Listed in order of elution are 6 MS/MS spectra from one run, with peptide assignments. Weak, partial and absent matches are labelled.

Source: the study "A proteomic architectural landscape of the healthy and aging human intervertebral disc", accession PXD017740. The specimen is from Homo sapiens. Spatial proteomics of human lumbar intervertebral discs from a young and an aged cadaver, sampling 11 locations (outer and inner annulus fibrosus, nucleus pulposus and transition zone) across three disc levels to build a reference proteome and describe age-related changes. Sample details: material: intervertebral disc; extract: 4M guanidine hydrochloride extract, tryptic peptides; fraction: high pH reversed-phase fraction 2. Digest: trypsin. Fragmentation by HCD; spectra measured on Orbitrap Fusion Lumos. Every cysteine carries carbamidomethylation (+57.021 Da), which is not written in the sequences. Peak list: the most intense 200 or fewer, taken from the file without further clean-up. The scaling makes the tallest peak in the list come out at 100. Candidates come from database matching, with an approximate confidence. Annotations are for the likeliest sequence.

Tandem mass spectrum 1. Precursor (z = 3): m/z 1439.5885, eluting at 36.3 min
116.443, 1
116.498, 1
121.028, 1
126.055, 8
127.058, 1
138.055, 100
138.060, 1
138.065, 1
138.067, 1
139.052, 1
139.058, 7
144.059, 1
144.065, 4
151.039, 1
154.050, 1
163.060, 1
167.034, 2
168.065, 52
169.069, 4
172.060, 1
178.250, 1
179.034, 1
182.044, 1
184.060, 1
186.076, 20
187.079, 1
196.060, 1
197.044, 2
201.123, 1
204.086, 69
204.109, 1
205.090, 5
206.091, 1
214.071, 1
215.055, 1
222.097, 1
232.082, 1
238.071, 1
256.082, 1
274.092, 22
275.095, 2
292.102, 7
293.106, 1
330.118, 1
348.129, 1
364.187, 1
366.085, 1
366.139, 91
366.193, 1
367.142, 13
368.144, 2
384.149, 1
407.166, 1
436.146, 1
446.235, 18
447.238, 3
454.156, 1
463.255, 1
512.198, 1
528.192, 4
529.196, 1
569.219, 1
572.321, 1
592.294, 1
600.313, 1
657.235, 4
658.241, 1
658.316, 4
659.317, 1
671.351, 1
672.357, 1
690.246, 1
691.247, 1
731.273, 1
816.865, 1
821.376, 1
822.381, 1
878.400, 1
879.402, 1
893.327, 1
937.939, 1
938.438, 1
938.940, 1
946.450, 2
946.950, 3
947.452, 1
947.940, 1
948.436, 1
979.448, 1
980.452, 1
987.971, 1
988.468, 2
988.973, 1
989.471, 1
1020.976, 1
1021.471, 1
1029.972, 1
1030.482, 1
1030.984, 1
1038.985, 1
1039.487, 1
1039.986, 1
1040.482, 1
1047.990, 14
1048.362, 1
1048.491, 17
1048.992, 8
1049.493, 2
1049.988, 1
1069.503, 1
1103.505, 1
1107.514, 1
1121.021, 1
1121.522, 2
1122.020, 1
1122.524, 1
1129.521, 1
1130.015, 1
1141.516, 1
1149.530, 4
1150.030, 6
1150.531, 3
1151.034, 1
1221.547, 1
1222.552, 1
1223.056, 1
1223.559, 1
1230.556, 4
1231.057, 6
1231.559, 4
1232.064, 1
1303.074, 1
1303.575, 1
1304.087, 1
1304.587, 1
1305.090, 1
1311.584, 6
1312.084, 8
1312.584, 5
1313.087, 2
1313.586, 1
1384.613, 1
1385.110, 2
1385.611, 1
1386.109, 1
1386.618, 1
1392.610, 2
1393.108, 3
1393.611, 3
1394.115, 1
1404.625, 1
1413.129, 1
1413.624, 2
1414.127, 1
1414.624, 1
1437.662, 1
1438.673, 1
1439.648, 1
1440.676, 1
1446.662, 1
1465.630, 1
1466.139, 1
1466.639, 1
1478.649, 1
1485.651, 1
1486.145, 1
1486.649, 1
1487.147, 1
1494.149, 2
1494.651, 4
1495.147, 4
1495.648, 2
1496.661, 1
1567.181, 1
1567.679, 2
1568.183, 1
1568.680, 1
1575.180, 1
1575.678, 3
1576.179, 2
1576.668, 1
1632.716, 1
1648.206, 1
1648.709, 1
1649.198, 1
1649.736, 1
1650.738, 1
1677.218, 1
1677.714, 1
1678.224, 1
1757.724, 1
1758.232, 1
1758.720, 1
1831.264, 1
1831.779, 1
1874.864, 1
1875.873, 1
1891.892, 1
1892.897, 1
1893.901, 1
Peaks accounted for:
138.055	ox HexNAc fragment
366.139	ox HexHexNAc
204.086	ox HexNAc
168.065	ox HexNAc-2H2O
274.092	ox NeuAc-H2O
186.076	ox HexNAc-H2O
446.235	y4
1048.491	Y1(2+) isotope
1047.990	Y1(2+)
367.142	ox HexHexNAc isotope
1312.084	Y4(2+) isotope
1048.992	Y1(2+) 2nd isotope
292.102	ox NeuAc
1311.584	Y4(2+)
1231.057	Y3(2+) isotope
1150.030	Y2(2+) isotope
1312.584	Y4(2+) 2nd isotope
205.090	ox HexNAc isotope
1149.530	Y2(2+)
657.235	ox HexHexNAcNeuAc
528.192	ox Hex2HexNAc
144.065	ox HexNAc fragment
169.069	ox HexNAc-2H2O isotope
1230.556	Y3(2+)
1231.559	Y3(2+) 2nd isotope
658.316	y6
1393.108	Y5(2+) isotope
447.238	y4 isotope
1150.531	Y2(2+) 2nd isotope
1393.611	Y5(2+) 2nd isotope
946.950	Y0(2+) isotope
1313.087	Y4(2+) 3rd isotope
1392.610	Y5(2+)
275.095	ox NeuAc-H2O isotope
1049.493	Y1(2+) 3rd isotope
946.450	Y0(2+)
1121.522	Y1+Fuc(2+) isotope
368.144	ox HexHexNAc 2nd isotope
1121.021	Y1+Fuc(2+)
187.079	ox HexNAc-H2O isotope
878.400	y8
658.241	ox HexHexNAcNeuAc isotope
671.351	b6
1151.034	Y2(2+) 3rd isotope
1232.064	Y3(2+) 3rd isotope
600.313	b5
659.317	y6 isotope
1394.115	Y5(2+) 3rd isotope
1122.020	Y1+Fuc(2+) 2nd isotope
293.106	ox NeuAc isotope
572.321	a5
947.452	Y0(2+) 2nd isotope
529.196	ox Hex2HexNAc isotope
879.402	y8 isotope
206.091	ox HexNAc 2nd isotope
672.357	b6 isotope
1122.524	Y1+Fuc(2+) 3rd isotope
Assignment: TVYVHAN(HexNAc5Hex6Fuc1NeuAc1)QTGYPDPSSR, probability 90%
Calculated mass: 4315.7532 Da
Precursor error: -2.2 ppm
Taxon: Homo sapiens
Residues the ladder does not order: T1-H5, N7-T9, G10-Y11, P12-D13, P14-R17

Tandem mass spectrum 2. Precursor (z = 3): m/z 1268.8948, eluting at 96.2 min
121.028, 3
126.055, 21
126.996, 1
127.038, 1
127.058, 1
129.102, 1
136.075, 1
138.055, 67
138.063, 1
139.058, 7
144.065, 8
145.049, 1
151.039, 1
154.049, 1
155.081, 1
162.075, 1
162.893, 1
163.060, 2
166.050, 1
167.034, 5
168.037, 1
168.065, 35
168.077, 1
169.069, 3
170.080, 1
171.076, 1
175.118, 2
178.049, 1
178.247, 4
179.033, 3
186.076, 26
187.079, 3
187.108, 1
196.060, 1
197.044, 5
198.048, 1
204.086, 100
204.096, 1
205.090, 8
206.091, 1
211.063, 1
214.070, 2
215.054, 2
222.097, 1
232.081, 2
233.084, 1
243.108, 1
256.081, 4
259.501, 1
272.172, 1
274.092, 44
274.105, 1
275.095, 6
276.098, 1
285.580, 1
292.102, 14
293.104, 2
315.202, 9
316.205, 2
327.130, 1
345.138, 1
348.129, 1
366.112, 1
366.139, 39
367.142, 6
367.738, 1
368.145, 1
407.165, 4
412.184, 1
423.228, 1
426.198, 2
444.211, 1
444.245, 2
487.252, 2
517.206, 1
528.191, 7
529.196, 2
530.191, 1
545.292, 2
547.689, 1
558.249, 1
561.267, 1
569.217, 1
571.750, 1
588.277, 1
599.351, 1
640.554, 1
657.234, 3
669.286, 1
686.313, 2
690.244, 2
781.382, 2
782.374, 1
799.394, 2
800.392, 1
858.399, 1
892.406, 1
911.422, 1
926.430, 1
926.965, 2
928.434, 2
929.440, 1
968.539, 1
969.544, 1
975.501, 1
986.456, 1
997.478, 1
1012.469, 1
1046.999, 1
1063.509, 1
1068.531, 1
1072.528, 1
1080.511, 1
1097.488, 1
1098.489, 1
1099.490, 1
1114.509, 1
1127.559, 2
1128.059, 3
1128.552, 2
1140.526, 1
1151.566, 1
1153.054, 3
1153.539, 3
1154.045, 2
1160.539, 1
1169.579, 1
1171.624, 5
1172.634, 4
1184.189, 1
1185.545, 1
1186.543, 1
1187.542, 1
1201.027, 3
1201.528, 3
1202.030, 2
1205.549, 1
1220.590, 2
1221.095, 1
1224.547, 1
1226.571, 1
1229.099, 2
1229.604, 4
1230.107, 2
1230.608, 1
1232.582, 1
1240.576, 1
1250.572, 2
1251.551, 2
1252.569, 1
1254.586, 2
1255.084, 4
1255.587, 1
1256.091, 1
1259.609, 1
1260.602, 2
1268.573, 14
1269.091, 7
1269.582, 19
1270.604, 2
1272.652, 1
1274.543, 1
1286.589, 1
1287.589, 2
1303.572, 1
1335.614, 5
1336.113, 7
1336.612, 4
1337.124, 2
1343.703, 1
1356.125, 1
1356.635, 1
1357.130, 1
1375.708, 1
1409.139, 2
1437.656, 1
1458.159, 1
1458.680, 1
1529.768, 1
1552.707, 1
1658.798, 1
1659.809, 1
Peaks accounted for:
204.086	ox HexNAc
138.055	ox HexNAc fragment
274.092	ox NeuAc-H2O
366.139	ox HexHexNAc
168.065	ox HexNAc-2H2O
186.076	ox HexNAc-H2O
292.102	ox NeuAc
315.202	y3
144.065	ox HexNAc fragment
205.090	ox HexNAc isotope
528.191	ox Hex2HexNAc
139.058	ox HexNAc fragment isotope
367.142	ox HexHexNAc isotope
275.095	ox NeuAc-H2O isotope
1229.604	Y1(2+) isotope
169.069	ox HexNAc-2H2O isotope
187.079	ox HexNAc-H2O isotope
1128.059	Y0(2+) isotope
657.234	ox HexHexNAcNeuAc
928.434	b9
799.394	b8
1287.589	b13 isotope
1229.099	Y1(2+)
444.245	y4
1128.552	Y0(2+) 2nd isotope
426.198	b5-H2O
686.313	b7
545.292	y5
1230.107	Y1(2+) 2nd isotope
1127.559	Y0(2+)
529.196	ox Hex2HexNAc isotope
781.382	b8-H2O
316.205	y3 isotope
293.104	ox NeuAc isotope
1286.589	b13
968.539	y9
1185.545	b12
1186.543	b12 isotope
368.145	ox HexHexNAc 2nd isotope
782.374	b8-NH3
1187.542	b12 2nd isotope
276.098	ox NeuAc-H2O 2nd isotope
1230.608	Y1(2+) 3rd isotope
800.392	b8 isotope
669.286	b7-NH3
969.544	y9 isotope
327.130	b4-H2O
129.102	y1-H2O
929.440	b9 isotope
243.108	int NQ
206.091	ox HexNAc 2nd isotope
274.105	int DGT
Assignment: ADGTVNQIEGEATPVN(HexNAc3Hex4NeuAc1)LTEPAK as its M+2 isotope, probability 90%
Calculated mass: 3801.6573 Da
Taxon: Homo sapiens
Residues the ladder does not order: A1-Q7, G10-A12, P14-L17, P20-K22

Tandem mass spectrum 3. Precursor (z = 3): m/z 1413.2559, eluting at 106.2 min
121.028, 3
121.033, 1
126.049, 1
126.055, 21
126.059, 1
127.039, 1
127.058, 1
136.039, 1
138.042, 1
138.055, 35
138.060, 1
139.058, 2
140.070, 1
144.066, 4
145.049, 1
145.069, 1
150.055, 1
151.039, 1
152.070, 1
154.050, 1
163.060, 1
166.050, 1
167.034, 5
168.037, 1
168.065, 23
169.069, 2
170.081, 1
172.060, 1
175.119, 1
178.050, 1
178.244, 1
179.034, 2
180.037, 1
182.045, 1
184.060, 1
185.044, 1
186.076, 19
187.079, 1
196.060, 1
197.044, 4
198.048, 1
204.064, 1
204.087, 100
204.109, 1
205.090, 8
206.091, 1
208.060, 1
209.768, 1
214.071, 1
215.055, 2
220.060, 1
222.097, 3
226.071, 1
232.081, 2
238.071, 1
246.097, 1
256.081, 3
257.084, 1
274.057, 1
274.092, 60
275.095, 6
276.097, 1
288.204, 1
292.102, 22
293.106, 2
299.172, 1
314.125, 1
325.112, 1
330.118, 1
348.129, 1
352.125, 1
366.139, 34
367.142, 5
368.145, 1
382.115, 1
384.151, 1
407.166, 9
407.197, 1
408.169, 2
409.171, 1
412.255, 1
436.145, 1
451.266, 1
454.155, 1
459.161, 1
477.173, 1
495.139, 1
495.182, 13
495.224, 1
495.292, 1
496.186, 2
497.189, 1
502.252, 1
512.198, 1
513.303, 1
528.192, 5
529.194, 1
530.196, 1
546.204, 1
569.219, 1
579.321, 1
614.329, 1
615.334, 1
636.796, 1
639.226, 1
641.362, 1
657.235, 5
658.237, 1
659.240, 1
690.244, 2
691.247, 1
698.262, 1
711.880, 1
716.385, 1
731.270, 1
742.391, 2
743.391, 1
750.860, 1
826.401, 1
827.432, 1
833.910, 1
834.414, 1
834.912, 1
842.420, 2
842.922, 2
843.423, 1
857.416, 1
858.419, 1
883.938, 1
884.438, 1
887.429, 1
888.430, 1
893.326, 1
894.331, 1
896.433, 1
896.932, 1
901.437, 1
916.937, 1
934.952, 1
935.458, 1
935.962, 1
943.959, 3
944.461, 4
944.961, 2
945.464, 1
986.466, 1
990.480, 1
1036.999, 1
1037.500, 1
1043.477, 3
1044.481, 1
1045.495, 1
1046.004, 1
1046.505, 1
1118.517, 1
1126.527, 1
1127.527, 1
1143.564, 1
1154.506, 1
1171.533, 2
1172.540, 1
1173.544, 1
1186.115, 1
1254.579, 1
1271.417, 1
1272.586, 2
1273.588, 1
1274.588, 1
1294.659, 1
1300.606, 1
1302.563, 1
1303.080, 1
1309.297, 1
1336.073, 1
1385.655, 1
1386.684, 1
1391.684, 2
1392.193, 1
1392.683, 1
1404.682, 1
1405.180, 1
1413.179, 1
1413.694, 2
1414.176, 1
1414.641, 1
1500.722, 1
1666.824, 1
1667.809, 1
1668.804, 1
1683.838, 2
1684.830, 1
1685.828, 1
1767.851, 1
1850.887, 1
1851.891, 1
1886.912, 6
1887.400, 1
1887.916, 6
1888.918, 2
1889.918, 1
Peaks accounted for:
204.087	ox HexNAc
274.092	ox NeuAc-H2O
138.055	ox HexNAc fragment
366.139	ox HexHexNAc
168.065	ox HexNAc-2H2O
292.102	ox NeuAc
186.076	ox HexNAc-H2O
205.090	ox HexNAc isotope
275.095	ox NeuAc-H2O isotope
1887.916	Y1 isotope
1886.912	Y1
657.235	ox HexHexNAcNeuAc
367.142	ox HexHexNAc isotope
528.192	ox Hex2HexNAc
144.066	ox HexNAc fragment
944.461	Y1(2+) isotope
943.959	Y1(2+)
1043.477	y8
1888.918	Y1 2nd isotope
293.106	ox NeuAc isotope
1272.586	y10
139.058	ox HexNAc fragment isotope
944.961	Y1(2+) 2nd isotope
842.420	Y0(2+)
842.922	Y0(2+) isotope
1683.838	Y0
742.391	y5
1171.533	y9
169.069	ox HexNAc-2H2O isotope
187.079	ox HexNAc-H2O isotope
529.194	ox Hex2HexNAc isotope
1044.481	y8 isotope
1273.588	y10 isotope
1684.830	Y0 isotope
658.237	ox HexHexNAcNeuAc isotope
857.416	y6
1172.540	y9 isotope
843.423	Y0(2+) 2nd isotope
276.097	ox NeuAc-H2O 2nd isotope
368.145	ox HexHexNAc 2nd isotope
1889.918	Y1 3rd isotope
206.091	ox HexNAc 2nd isotope
743.391	y5 isotope
1685.828	Y0 2nd isotope
945.464	Y1(2+) 3rd isotope
858.419	y6 isotope
299.172	int ANL
1173.544	y9 2nd isotope
1274.588	y10 2nd isotope
145.069	ox HexNAc fragment isotope
659.240	ox HexHexNAcNeuAc 2nd isotope
530.196	ox Hex2HexNAc 2nd isotope
Assignment: LANLTQGEDQYYLR, glycosylated (about 2554 Da of glycan, composition uncertain), probability 90%

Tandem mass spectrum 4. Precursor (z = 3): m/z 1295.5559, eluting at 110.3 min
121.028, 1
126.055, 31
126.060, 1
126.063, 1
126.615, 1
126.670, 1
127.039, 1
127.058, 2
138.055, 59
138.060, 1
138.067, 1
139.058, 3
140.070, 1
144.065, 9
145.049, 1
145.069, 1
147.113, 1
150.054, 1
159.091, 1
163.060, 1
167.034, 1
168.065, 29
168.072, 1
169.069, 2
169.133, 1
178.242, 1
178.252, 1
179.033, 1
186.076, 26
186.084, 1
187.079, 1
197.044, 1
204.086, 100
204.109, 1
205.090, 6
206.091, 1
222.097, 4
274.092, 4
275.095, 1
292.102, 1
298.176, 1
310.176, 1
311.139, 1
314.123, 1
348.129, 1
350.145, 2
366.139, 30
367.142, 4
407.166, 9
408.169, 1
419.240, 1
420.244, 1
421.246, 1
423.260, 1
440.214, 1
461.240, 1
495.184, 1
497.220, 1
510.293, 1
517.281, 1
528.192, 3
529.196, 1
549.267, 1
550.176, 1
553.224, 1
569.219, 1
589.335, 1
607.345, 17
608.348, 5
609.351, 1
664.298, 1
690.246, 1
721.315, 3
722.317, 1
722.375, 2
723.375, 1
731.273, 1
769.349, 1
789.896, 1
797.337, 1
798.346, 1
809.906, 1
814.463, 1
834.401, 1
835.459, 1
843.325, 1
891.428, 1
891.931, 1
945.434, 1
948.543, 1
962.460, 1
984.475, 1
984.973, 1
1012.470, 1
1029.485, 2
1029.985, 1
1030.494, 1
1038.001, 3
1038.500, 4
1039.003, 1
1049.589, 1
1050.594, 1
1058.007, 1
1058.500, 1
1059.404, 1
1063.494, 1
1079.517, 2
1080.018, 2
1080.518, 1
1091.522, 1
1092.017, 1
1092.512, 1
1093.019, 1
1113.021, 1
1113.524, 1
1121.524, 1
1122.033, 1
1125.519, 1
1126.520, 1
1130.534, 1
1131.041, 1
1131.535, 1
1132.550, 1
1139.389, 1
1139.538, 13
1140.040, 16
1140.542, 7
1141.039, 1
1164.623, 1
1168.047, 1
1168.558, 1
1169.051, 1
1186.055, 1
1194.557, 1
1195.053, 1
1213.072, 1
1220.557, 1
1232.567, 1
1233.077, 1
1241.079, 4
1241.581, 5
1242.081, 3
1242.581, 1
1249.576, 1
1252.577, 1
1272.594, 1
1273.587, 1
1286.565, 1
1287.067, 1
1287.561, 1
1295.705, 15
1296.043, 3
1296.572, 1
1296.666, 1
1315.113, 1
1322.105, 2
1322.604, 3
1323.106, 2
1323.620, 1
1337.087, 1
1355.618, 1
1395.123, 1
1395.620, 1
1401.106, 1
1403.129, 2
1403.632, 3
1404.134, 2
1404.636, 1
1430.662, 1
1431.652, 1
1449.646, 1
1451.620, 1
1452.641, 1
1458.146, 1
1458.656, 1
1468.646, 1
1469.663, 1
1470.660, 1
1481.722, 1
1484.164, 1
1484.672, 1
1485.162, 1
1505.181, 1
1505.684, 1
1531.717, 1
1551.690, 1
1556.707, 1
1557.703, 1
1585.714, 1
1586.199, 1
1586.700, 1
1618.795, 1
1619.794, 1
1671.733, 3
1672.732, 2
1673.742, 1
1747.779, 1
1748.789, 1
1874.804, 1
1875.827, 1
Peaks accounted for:
204.086	ox HexNAc
138.055	ox HexNAc fragment
366.139	ox HexHexNAc
168.065	ox HexNAc-2H2O
186.076	ox HexNAc-H2O
607.345	y5
1140.040	Y1(2+) isotope
1139.538	Y1(2+)
144.065	ox HexNAc fragment
1140.542	Y1(2+) 2nd isotope
205.090	ox HexNAc isotope
1241.581	Y2(2+) isotope
608.348	y5 isotope
1241.079	Y2(2+)
367.142	ox HexHexNAc isotope
1038.500	Y0(2+) isotope
1038.001	Y0(2+)
139.058	ox HexNAc fragment isotope
528.192	ox Hex2HexNAc
1403.632	Y4(2+) isotope
1322.604	Y3(2+) isotope
1242.081	Y2(2+) 2nd isotope
1322.105	Y3(2+)
1323.106	Y3(2+) 2nd isotope
722.375	y6
1404.134	Y4(2+) 2nd isotope
169.069	ox HexNAc-2H2O isotope
1403.129	Y4(2+)
1141.039	Y1(2+) 3rd isotope
187.079	ox HexNAc-H2O isotope
1039.003	Y0(2+) 2nd isotope
310.176	y2
1049.589	y9
1468.646	b11
797.337	b5
1242.581	Y2(2+) 3rd isotope
723.375	y6 isotope
497.220	int FWY
609.351	y5 2nd isotope
769.349	a5
1050.594	y9 isotope
206.091	ox HexNAc 2nd isotope
298.176	int PSL
145.069	ox HexNAc fragment isotope
1404.636	Y4(2+) 3rd isotope
529.196	ox Hex2HexNAc isotope
461.240	int PSLY
798.346	b5 isotope
Assignment: YFWYHNDTLLDPSLYK, glycosylated (about 1810 Da of glycan, composition uncertain), probability 90%

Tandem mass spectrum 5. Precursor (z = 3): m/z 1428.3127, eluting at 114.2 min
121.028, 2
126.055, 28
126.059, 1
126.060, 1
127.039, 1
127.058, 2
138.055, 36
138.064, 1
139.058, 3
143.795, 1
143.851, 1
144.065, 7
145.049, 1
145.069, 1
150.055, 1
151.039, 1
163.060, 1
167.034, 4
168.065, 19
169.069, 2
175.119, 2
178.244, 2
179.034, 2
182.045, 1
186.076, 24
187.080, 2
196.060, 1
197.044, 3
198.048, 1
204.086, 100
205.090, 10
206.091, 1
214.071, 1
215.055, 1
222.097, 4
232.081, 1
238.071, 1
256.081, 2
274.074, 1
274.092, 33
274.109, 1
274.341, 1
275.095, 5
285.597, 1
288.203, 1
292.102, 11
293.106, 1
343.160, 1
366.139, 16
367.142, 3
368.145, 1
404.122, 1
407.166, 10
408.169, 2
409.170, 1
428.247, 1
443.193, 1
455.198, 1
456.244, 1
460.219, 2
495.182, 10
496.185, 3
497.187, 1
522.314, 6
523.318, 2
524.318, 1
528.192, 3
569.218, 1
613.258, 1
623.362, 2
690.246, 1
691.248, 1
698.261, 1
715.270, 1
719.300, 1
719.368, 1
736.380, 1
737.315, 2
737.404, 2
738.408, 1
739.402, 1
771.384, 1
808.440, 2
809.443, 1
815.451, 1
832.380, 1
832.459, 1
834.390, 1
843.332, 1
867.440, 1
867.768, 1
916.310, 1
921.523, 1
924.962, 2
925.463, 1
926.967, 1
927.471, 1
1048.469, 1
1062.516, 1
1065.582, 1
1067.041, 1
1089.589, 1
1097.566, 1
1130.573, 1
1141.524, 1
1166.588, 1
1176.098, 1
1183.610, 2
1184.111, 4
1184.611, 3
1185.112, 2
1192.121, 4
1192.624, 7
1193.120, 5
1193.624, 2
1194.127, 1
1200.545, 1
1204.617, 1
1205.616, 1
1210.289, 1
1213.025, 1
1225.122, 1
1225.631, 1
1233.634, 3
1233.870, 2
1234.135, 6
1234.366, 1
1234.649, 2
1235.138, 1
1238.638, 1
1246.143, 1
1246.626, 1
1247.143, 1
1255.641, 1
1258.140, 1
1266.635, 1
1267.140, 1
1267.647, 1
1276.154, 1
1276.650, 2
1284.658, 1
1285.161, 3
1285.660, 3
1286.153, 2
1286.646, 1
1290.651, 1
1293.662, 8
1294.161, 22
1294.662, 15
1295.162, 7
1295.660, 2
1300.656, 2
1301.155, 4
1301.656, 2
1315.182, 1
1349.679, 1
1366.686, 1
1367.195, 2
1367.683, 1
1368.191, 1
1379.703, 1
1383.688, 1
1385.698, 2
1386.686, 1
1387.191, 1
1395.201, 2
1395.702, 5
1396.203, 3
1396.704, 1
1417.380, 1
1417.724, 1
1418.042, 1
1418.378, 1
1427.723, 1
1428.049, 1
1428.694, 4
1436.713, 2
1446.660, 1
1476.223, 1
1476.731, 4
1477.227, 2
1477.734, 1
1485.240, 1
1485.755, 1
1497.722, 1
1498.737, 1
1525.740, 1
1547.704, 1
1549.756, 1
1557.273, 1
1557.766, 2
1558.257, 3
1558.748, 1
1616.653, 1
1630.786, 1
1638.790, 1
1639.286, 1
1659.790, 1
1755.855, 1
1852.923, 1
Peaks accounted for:
204.086	ox HexNAc
138.055	ox HexNAc fragment
274.092	ox NeuAc-H2O
186.076	ox HexNAc-H2O
1294.161	Y1(2+) isotope
168.065	ox HexNAc-2H2O
366.139	ox HexHexNAc
1294.662	Y1(2+) 2nd isotope
292.102	ox NeuAc
205.090	ox HexNAc isotope
1293.662	Y1(2+)
1192.624	Y0(2+) isotope
1295.162	Y1(2+) 3rd isotope
144.065	ox HexNAc fragment
522.314	y4
1193.120	Y0(2+) 2nd isotope
1395.702	Y2(2+) isotope
275.095	ox NeuAc-H2O isotope
1192.121	Y0(2+)
528.192	ox Hex2HexNAc
139.058	ox HexNAc fragment isotope
1396.203	Y2(2+) 2nd isotope
367.142	ox HexHexNAc isotope
808.440	y7
1301.656	b13-H2O isotope
1300.656	b13-H2O
1367.195	Y1+Fuc(2+) isotope
187.080	ox HexNAc-H2O isotope
623.362	y5
1395.201	Y2(2+)
169.069	ox HexNAc-2H2O isotope
737.404	y6
523.318	y4 isotope
175.119	y1
1193.624	Y0(2+) 3rd isotope
924.962	y18-NH3(2+)
293.106	ox NeuAc isotope
1396.704	Y2(2+) 3rd isotope
1205.616	b12 isotope
1204.617	b12
809.443	y7 isotope
1366.686	Y1+Fuc(2+)
206.091	ox HexNAc 2nd isotope
925.463	y18-NH3(2+) isotope
738.408	y6 isotope
524.318	y4 2nd isotope
368.145	ox HexHexNAc 2nd isotope
145.069	ox HexNAc fragment isotope
Assignment: LGLSFNSISAVDN(HexNAc4Hex4Fuc1NeuAc1)GSLANTPHLR as its M+2 isotope, probability 90%
Calculated mass: 4279.9113 Da
Taxon: Homo sapiens
Residues the ladder does not order: L1-D12, N13-L16, P20-L22

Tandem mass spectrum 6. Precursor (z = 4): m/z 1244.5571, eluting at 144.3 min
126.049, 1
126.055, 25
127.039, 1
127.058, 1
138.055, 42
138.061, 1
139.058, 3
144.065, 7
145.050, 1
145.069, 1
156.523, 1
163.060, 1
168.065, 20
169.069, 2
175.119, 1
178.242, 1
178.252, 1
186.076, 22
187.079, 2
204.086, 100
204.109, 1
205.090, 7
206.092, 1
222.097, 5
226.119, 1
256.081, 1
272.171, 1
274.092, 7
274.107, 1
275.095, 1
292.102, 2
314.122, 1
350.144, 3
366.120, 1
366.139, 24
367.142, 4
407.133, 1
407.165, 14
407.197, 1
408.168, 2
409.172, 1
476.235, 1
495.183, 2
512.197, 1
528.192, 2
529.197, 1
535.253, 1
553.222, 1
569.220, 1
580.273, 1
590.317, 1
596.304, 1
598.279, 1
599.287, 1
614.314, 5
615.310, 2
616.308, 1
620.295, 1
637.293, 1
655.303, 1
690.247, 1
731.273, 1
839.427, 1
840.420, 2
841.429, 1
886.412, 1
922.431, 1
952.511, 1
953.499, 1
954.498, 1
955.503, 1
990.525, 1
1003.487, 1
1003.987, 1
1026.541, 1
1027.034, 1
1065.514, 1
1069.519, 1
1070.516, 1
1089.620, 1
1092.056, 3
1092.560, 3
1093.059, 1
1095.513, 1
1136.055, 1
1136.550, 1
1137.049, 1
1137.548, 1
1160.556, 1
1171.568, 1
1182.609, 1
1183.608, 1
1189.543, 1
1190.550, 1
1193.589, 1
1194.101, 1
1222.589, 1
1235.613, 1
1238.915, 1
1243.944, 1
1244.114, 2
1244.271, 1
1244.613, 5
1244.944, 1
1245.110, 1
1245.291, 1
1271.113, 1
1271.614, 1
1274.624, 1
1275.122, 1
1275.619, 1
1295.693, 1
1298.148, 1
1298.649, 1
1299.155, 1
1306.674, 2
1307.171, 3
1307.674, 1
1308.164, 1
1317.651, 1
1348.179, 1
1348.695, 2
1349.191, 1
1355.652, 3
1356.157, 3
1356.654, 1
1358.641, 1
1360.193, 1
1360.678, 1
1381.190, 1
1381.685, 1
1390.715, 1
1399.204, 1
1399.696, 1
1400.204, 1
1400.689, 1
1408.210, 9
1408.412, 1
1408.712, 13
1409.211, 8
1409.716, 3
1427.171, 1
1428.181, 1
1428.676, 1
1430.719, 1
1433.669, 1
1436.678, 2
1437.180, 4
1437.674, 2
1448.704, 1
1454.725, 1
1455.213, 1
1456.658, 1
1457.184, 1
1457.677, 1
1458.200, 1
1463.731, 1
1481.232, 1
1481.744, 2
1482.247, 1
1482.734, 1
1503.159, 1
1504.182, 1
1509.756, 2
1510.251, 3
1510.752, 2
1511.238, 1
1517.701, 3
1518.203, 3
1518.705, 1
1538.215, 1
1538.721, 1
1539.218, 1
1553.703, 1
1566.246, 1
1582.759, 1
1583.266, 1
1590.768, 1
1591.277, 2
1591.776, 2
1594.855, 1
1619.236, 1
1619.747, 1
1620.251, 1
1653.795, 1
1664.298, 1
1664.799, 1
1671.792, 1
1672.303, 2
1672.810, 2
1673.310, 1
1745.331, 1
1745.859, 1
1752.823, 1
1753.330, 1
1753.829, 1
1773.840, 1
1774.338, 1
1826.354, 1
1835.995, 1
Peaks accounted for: nothing assigned
Assignment: no confident match